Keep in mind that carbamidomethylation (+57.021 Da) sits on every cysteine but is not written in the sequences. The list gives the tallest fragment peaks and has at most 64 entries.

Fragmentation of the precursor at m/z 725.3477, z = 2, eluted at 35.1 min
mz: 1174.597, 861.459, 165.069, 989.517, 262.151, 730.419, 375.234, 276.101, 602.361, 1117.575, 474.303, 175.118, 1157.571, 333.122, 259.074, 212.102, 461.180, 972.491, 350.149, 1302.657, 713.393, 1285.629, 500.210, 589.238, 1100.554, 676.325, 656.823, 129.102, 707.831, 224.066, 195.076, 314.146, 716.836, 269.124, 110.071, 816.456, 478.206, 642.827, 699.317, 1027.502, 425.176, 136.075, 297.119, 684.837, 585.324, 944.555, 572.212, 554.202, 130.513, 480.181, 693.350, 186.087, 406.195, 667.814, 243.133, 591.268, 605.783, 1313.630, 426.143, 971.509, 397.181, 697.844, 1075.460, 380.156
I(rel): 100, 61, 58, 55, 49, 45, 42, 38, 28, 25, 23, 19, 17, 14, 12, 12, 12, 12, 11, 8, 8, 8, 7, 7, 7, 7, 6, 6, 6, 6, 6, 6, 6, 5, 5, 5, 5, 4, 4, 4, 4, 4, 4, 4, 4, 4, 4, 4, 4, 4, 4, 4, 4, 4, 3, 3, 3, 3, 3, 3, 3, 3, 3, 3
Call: M(ox)QGQQMQQVISR
Reliability: confident
Modifications: oxidation on M1
Mass error: -3.8 ppm
Matched intensity: 76%
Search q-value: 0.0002
Neutral mass: 1448.681 Da
Cleavage: one end was not made by the enzyme
Order not shown by the fragments: none
Marked peaks: y(1) +R (175.118), y(2) +S (262.151), y(3) +I (375.234), y(4) +V (474.303), y(5) +Q (602.361), y(6) +Q (730.419), y(7) +M (861.459), y(8) +Q (989.517), y(9) +Q (1117.575), y(10) +G (1174.597), y(11) +Q (1302.657), b(2) +M(ox)Q (276.101), b(3) +G (333.122), b(4) +Q (461.180), b(5) +Q (589.238), b(9) (1075.460), y(6)-NH3 (713.393), y(8)-H2O (971.509), y(8)-NH3 (972.491), y(9)-NH3 (1100.554), y(10)-NH3 (1157.571), y(11)-NH3 (1285.629), y(11)-H2O++ (642.827), b(2)-CH4SO (212.102), b(2)-NH3 (259.074), b(3)-CH4SO (269.124), b(4)-CH4SO (397.181), b(5)-NH3 (572.212), parent-CH4SO++ (693.350), parent-NH3++ (716.836), internal QG (186.087), internal QGQ (314.146)

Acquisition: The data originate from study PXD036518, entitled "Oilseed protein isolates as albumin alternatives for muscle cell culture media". Conditions of this sample: organism: Brassica napus; material: rapeseed protein isolate; extract: alkaline extraction, acid precipitation, soluble at pH 7.2, ultrafiltration 3 kDa. The peptides come from proteins digested with trypsin. Acquisition details: instrument Orbitrap Exploris 480, fragmentation HCD.